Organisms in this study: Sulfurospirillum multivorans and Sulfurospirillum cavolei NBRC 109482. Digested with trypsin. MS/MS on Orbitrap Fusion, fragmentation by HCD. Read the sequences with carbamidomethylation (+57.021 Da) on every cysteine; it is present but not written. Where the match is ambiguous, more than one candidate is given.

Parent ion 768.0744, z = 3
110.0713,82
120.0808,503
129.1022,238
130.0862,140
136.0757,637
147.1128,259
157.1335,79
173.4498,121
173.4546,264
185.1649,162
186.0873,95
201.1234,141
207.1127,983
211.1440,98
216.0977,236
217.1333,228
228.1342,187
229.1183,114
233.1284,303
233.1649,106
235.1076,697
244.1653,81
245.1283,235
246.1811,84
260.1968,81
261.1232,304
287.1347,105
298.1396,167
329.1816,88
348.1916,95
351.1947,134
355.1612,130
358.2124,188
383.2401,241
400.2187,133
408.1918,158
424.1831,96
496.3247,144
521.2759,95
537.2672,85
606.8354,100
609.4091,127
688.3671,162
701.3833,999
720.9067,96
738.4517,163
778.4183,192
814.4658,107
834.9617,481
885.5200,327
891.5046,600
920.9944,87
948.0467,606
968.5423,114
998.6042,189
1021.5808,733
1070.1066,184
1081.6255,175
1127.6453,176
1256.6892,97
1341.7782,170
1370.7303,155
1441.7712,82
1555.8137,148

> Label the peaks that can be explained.
imm H: 110.0713
imm F: 120.0808
y1-H2O: 129.1022
y1-NH3: 130.0862
y1: 147.1128
a2: 207.1127
b2: 235.1076
y2: 246.1811
int(NTA): 287.1347
int(LNT): 329.1816
b3: 348.1916
y3: 383.2401
int(LNTA): 400.2187
y4: 496.3247
y5: 609.4091
y6: 738.4517
y7: 885.5200
y16(2+): 920.9944
y8: 998.6042
y9: 1127.6453
y10: 1256.6892
y11: 1370.7303
y12: 1441.7712
y13: 1555.8137

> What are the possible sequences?
SFLNTAINANEELFELLHVK, probability 0.99

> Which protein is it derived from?
Inositol monophosphatase family protein (SMUL_0703, A0AA86ALG5, Sulfurospirillum multivorans), residues 2 to 21.

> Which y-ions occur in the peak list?
y1, y2, y3, y4, y5, y6, y7, y8, y9, y10, y11, y12, y13 and y16.